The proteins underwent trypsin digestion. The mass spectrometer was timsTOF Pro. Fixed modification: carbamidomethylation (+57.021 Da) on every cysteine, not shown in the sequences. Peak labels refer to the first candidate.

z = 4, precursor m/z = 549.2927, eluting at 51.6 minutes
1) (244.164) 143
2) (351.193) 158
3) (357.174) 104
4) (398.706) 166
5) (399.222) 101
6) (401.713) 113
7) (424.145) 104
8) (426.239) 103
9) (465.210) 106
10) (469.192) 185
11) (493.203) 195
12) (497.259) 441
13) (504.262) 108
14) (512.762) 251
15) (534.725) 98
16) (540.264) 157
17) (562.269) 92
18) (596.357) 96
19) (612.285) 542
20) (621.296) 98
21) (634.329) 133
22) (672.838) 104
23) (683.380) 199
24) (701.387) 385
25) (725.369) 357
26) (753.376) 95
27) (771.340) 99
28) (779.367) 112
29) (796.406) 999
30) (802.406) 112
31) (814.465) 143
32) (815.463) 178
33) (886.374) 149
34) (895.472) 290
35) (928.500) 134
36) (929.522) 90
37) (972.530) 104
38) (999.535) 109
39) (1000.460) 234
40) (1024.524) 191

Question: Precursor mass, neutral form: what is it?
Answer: 2193.142 Da; that is (m/z − 1.00728) times 4.

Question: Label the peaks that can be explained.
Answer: b6²⁺ at 351.19 | internal INE at 357.17 | y7²⁺ at 398.71 | b7-NH3²⁺ at 399.22 | y4 at 497.26 | y9²⁺ at 512.76 | y5 at 612.29 | b6-H2O at 683.38 | b6 at 701.39 | y6 at 725.37 | y7 at 796.41 | b7 at 814.47 | y8 at 895.47 | b8 at 928.50 | y9 at 1024.52

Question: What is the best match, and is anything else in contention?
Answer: KKLESDINELEVALDHANR
Conf.: near certain, 99%

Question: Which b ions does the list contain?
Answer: b6, b7 and b8.

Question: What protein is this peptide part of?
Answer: Myosin heavy chain (EDS130_LOCUS17796, A0A814KYG7, Adineta ricciae), residues 1966 to 1984; it is shared, with other genes numbering 21.